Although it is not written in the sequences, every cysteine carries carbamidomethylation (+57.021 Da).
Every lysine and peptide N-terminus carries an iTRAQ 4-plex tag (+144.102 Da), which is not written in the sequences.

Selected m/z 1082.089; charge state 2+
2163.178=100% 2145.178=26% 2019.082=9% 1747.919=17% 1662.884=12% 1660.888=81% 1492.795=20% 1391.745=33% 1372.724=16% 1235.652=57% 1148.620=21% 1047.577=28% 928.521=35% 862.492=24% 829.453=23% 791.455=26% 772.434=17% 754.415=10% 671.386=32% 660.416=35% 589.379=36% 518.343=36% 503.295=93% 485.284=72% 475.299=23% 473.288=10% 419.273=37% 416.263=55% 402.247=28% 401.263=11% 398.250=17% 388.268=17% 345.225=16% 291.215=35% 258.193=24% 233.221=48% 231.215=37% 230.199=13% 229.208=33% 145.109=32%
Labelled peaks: whole tag 145.109, a1 230.199, b1 258.193, y1 291.215, b2 345.225, a3 388.268, b3-H2O 398.250, y2-H2O 401.263, y2-NH3 402.247, b3 416.263, y2 419.273, a4 475.299, b4-H2O 485.284, b4 503.295, y3 518.343, y4 589.379, y5 660.416, b6 671.386, b7-H2O 754.415, b7 772.434, y6 791.455, b8 829.453, y7 862.492, b9 928.521, y9 1047.577, y10 1148.620, y11 1235.652, b14 1372.724, y13 1391.745, y14 1492.795, y16 1660.888, y17 1747.919, precursor 2163.178
Peptide: LSASPATGVSTGQAMAAVQK
Assignment confidence: 99%
Could also be: none
PTMs: only the fixed ones
Molecular formula: C86[13C]6H159N25[15N]2O30S
Monoisotopic mass: 2162.1609 Da
Cleavages seen: 17 of 19
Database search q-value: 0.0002

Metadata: In terms of species, the sample is from Neisseria gonorrhoeae. Experimental condition: material: cells; medium: GC agar; time: 20 h growth; extract: whole-cell lysate, tryptic peptides; itraq channels: reference strain ATCC 49226 (114) and three cephalosporin-resistant clinical isolates (115, 116, 117). Proteins were proteolysed with trypsin. Acquisition instrument: Q Exactive.